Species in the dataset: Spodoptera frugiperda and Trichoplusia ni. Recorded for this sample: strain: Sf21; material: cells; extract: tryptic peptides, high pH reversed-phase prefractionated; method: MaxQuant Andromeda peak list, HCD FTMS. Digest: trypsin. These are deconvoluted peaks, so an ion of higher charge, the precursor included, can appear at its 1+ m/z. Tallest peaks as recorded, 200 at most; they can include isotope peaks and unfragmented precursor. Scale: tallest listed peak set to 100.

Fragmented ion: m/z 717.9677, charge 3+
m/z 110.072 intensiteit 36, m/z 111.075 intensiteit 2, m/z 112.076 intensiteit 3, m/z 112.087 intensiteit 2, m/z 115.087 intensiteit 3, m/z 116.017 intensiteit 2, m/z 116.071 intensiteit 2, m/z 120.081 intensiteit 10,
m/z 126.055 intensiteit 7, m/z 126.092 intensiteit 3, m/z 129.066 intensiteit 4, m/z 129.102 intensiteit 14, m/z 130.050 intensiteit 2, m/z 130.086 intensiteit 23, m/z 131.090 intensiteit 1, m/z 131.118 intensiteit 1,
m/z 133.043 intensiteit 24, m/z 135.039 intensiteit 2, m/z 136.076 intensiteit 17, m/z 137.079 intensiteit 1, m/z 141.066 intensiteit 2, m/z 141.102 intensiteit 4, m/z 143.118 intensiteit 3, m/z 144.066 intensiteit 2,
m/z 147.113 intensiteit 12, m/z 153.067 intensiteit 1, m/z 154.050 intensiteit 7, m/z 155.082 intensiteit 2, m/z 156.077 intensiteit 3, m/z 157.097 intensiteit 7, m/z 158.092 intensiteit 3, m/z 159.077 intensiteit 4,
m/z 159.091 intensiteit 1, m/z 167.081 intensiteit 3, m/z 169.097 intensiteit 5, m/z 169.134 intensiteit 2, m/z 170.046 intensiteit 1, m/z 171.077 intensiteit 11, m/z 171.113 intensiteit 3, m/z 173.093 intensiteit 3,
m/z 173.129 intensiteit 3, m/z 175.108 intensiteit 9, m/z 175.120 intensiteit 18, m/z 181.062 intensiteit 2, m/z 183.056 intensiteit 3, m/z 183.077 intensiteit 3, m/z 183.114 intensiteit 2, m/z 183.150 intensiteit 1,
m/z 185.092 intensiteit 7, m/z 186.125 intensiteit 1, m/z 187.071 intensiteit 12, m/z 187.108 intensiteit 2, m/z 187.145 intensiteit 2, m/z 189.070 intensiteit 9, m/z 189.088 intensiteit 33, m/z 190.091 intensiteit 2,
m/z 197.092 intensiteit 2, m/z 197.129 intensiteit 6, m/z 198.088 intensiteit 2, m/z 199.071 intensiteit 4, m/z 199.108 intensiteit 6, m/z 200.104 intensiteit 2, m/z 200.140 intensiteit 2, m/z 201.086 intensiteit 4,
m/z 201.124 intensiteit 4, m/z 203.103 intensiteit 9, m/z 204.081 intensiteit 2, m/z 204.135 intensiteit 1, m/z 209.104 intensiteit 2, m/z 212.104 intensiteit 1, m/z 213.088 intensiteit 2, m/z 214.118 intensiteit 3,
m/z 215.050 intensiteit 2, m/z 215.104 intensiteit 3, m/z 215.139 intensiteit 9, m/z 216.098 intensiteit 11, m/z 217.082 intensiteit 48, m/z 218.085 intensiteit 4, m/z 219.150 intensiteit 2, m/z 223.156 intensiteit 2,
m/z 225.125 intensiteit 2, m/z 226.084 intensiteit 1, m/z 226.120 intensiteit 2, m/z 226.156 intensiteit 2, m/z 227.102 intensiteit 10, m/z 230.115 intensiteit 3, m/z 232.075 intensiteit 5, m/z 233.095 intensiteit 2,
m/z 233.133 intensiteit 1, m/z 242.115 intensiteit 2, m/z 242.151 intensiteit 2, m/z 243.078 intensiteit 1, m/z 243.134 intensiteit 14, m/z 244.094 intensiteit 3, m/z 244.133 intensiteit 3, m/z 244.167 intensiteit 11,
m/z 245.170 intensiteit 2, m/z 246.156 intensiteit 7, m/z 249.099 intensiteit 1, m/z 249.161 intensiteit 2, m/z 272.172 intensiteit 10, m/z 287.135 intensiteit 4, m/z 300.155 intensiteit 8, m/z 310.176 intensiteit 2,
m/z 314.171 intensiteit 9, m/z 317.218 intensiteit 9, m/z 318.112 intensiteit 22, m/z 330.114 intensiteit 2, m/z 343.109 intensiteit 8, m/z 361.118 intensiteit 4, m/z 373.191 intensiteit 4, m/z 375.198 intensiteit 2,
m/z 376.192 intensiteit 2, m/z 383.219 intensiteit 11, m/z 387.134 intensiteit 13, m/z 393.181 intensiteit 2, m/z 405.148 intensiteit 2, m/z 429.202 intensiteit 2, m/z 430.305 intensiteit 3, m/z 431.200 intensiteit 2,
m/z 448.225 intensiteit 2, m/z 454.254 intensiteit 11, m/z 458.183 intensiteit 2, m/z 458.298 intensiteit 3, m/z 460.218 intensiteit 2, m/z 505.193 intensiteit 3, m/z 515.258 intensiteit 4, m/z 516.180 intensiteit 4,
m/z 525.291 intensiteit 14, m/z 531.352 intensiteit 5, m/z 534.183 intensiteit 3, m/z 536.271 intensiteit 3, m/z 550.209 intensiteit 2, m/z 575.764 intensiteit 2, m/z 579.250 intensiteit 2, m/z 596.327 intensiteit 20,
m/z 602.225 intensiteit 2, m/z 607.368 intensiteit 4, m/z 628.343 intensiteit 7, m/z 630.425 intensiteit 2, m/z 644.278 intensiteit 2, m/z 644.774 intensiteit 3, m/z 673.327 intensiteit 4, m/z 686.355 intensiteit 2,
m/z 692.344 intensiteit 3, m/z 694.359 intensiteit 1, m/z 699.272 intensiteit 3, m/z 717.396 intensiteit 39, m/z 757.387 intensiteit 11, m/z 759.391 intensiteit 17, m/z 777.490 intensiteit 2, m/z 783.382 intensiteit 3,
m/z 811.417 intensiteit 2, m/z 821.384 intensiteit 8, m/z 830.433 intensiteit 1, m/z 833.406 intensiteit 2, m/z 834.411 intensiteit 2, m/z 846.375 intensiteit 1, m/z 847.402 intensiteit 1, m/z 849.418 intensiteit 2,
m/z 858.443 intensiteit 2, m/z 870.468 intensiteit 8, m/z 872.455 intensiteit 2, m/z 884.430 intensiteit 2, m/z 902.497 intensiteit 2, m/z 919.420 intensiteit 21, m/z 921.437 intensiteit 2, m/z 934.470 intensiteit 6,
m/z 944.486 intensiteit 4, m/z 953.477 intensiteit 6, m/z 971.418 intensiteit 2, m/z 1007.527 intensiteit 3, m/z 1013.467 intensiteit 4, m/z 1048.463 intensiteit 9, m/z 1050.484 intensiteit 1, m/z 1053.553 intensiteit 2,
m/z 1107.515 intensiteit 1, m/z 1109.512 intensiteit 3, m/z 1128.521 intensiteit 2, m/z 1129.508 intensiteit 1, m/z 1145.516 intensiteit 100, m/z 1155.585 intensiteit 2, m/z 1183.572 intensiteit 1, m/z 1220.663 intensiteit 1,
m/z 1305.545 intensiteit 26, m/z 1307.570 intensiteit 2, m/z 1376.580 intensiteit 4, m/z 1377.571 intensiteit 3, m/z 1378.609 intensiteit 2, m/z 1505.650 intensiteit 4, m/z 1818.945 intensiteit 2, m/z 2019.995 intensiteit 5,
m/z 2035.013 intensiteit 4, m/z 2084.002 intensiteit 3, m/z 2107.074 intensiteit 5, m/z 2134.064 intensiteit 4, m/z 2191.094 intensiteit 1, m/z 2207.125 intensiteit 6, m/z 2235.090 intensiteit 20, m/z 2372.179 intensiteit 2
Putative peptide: AEM(+15.99)GEIEAC(+57.02)PEC(+57.02)YAAAHAR - 45%; or SEMGEIEAC(+57.02)PEC(+57.02)YAAAHAR - 45%
Another sequence also explains some of the peaks.
Ions assigned for the first candidate: 110.07 H immonium, 111.08 H immonium iso1, 112.09 R-NH3 immonium, 133.04 C(cam) immonium, 136.08 Y immonium, 137.08 Y immonium iso1, 158.09 y1-NH3, 173.09 a2, 175.12 y1, 183.08 b2-H2O, 201.09 b2, 214.12 int AAA, 246.16 y2, 300.16 int GEI, 314.17 int IEA, 330.11 b3-H2O, 343.11 int EAC(+57.02)-H2O, 361.12 int EAC(+57.02), 383.22 y3, 387.13 b4-H2O, 405.15 b4, 454.25 y4, 460.22 y8 2+, 516.18 b5-H2O, 525.29 y5, 534.18 b5, 596.33 y6, 644.28 y11-H2O 2+, 644.77 y11-NH3 2+, 759.39 y7, 919.42 y8, 1048.46 y9, 1145.52 y10, 1305.55 y11, 1376.58 y12, 1505.65 y13